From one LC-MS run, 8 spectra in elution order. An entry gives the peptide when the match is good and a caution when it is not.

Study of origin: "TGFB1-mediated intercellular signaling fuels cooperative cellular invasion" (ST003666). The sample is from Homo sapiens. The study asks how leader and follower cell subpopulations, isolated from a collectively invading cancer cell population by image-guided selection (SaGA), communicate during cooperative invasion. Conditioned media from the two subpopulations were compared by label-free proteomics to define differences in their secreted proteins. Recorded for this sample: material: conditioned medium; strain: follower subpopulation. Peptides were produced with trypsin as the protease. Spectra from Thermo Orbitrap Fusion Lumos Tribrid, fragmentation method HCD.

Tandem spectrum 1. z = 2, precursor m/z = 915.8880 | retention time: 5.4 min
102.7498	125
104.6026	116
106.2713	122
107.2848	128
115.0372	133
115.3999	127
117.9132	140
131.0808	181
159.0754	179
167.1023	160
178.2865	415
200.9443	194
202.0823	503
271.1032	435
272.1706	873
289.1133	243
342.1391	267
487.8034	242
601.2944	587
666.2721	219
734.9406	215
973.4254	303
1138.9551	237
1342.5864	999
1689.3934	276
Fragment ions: 272.1706 = y2 | 601.2944 = y5 | 973.4254 = y8 | 1342.5864 = y12 | 202.0823 = b2 | 289.1133 = b3 | 271.1032 = b3-18 | 342.1391 = b4-18 | 131.0808 = internal-SA-28 | 159.0754 = internal-SA
Top hit: SNSAEPNSAEQDEAEPR
Confidence in the match: 90%
Formula: C71H111N23O34
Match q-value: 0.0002
Taxon: Homo sapiens
Precursor neutral mass: 1829.761 Da

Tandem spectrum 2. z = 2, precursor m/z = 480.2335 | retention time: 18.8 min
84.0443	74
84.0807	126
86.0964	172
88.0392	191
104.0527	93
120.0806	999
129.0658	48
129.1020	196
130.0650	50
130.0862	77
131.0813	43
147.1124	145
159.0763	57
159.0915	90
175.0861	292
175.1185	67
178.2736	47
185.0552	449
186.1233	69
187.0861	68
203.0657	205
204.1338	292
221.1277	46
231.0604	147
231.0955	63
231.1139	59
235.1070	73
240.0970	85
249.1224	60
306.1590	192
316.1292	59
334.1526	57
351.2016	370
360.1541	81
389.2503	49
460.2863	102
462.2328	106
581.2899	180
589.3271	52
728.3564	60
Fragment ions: 175.1185 = y1 | 389.2503 = y3 | 460.2863 = y4 | 589.3271 = y5 | 240.0970 = b2 | 84.0443 = a1 | 86.0964 = imm(L/I) | 104.0527 = imm(M)
Top hit: [-17.0265]-QQMEALTR
Confidence in the match: 90%
Formula: C39H66N12O14S
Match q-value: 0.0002
Taxon: Homo sapiens
Precursor neutral mass: 958.452 Da

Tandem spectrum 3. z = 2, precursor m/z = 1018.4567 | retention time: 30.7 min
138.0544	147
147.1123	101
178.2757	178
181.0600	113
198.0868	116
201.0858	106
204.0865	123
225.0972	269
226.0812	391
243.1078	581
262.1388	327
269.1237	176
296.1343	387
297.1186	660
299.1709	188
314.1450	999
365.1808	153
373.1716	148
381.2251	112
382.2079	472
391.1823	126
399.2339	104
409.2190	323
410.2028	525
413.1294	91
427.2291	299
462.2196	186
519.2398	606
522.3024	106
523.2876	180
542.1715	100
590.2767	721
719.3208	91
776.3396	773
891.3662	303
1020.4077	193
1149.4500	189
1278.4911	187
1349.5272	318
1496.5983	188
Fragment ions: 147.1123 = y1 | 262.1388 = y2 | 391.1823 = y3 | 462.2196 = y4 | 519.2398 = y5 | 590.2767 = y6 | 719.3208 = y7 | 776.3396 = y8 | 891.3662 = y9 | 1020.4077 = y10 | 1149.4500 = y11 | 1278.4911 = y12 | 1349.5272 = y13 | 1496.5983 = y14 | 243.1078 = b2 | 314.1450 = b3 | 427.2291 = b4 | 373.1716 = y3-18 | 225.0972 = b2-18 | 226.0812 = b2-17 | 296.1343 = b3-18 | 297.1186 = b3-17 | 409.2190 = b4-18 | 410.2028 = b4-17 | 522.3024 = b5-18 | 523.2876 = b5-17 | 399.2339 = a4 | 201.0858 = internal-AE | 299.1709 = internal-NAL
Top hit: QNALLFAEEEDGEAGAEDK
Confidence in the match: 99%
Formula: C85H130N22O36
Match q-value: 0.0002
Taxon: Homo sapiens
Precursor neutral mass: 2034.899 Da

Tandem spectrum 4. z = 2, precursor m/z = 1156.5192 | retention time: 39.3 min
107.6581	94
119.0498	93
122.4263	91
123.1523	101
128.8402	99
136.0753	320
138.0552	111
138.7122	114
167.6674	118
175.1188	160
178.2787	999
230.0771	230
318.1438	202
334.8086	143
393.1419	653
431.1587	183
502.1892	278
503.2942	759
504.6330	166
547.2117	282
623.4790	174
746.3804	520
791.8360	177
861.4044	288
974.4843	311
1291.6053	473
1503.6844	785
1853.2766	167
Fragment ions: 175.1188 = y1 | 503.2942 = y4 | 746.3804 = y6 | 861.4044 = y7 | 974.4843 = y8 | 1291.6053 = y11 | 1503.6844 = y13 | 230.0771 = b2 | 393.1419 = b3 | 547.2117 = b5-18 | 136.0753 = imm(Y)
Top hit: NDYATMLPDSTEIDQDTINR
Confidence in the match: 90%
Formula: C95H150N26O39S
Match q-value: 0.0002
Taxon: Homo sapiens
Precursor neutral mass: 2311.024 Da

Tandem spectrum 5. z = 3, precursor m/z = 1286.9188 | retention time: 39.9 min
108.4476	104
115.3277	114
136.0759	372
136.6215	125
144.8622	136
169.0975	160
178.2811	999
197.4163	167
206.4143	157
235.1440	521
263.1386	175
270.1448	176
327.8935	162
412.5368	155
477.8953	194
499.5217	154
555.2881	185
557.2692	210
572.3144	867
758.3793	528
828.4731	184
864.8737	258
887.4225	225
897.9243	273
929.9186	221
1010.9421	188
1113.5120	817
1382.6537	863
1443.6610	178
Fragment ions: 572.3144 = y5 | 758.3793 = y7 | 887.4225 = y8 | 1113.5120 = y10 | 1382.6537 = y13 | 263.1386 = b2 | 555.2881 = y5-17 | 235.1440 = a2 | 169.0975 = internal-PA | 270.1448 = internal-PAT | 136.0759 = imm(Y)
Top hit: YVEPPEM[+15.9949]IGPMRPEQFSDEVEPATPEEGEPATQR
Confidence in the match: 30%
Could also be: YVEPPEMIGPM[+15.9949]RPEQFSDEVEPATPEEGEPATQR (25%); another sequence or form (45%)
Precursor neutral mass: 3857.735 Da

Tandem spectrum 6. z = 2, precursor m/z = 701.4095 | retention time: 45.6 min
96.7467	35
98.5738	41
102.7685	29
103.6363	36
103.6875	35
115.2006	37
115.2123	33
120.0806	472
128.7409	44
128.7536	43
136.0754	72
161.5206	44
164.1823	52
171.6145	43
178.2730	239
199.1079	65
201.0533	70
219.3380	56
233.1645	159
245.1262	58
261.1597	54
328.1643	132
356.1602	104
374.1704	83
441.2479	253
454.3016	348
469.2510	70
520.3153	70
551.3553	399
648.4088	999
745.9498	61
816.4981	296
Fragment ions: 454.3016 = y4 | 551.3553 = y5 | 648.4088 = y6 | 816.4981 = y8 | 374.1704 = b3 | 356.1602 = b3-18 | 199.1079 = a2 | 233.1645 = internal-FL-28 | 245.1262 = internal-PF | 261.1597 = internal-FL | 120.0806 = imm(F)
Top hit: EPFLVPAPPPPLK
Confidence in the match: 90%
Formula: C70H108N14O16
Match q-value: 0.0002
Taxon: Homo sapiens
Precursor neutral mass: 1400.804 Da

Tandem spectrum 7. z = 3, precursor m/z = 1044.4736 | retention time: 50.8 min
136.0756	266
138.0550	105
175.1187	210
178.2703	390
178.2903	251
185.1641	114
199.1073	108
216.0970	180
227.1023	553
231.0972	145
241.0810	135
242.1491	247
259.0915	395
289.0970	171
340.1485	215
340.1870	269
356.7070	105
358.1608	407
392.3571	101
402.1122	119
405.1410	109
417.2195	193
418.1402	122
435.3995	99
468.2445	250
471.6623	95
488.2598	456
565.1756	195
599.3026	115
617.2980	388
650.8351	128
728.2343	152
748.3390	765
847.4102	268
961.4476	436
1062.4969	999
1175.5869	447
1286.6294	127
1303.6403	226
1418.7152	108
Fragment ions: 175.1187 = y1 | 417.2195 = y3 | 488.2598 = y4 | 617.2980 = y5 | 748.3390 = y6 | 847.4102 = y7 | 961.4476 = y8 | 1062.4969 = y9 | 1175.5869 = y10 | 1303.6403 = y11 | 259.0915 = b2 | 358.1608 = b3 | 599.3026 = b5 | 241.0810 = b2-18 | 340.1485 = b3-18 | 231.0972 = a2 | 199.1073 = internal-PE-28 | 216.0970 = internal-TN | 227.1023 = internal-PE | 242.1491 = internal-LQ | 289.0970 = internal-C[+57.0215]Q | 340.1870 = internal-PEL | 405.1410 = internal-QEM[+15.9949] | 418.1402 = internal-C[+57.0215]QE | 468.2445 = internal-PELQ | 565.1756 = internal-C[+57.0215]QEM[+15.9949] | 136.0756 = imm(Y)
Top hit: EEVLQYC[+57.0215]QEM[+15.9949]YPELQITNVMEANQR
Confidence in the match: 99%
Formula: C132H207N35O47S3
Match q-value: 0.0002
Taxon: Homo sapiens
Precursor neutral mass: 3130.399 Da

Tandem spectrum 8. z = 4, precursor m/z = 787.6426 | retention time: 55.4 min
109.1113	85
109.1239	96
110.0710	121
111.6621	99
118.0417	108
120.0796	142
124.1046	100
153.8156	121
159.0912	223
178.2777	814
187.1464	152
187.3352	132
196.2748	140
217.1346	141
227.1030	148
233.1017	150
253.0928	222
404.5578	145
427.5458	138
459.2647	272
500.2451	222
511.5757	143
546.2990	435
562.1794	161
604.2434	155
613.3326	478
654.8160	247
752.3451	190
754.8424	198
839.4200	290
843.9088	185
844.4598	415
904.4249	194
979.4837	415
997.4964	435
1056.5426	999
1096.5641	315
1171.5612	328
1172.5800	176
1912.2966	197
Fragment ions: 459.2647 = y4 | 546.2990 = y5 | 844.4598 = y8 | 1056.5426 = y10 | 1171.5612 = y11 | 654.8160 = y12^2 | 904.4249 = y16^2 | 500.2451 = b4 | 613.3326 = b5 | 839.4200 = b7 | 997.4964 = b9 | 1096.5641 = b10 | 120.0796 = b2-17^2 | 979.4837 = b9-18 | 227.1030 = internal-PE | 253.0928 = internal-HD | 110.0710 = imm(H) | 159.0912 = imm(W)
Top hit: VREDLPEGTVIMWLEAHDPDLGQSGQVR
Confidence in the match: 90%
Formula: C136H215N39O45S
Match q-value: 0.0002
Taxon: Homo sapiens
Precursor neutral mass: 3146.541 Da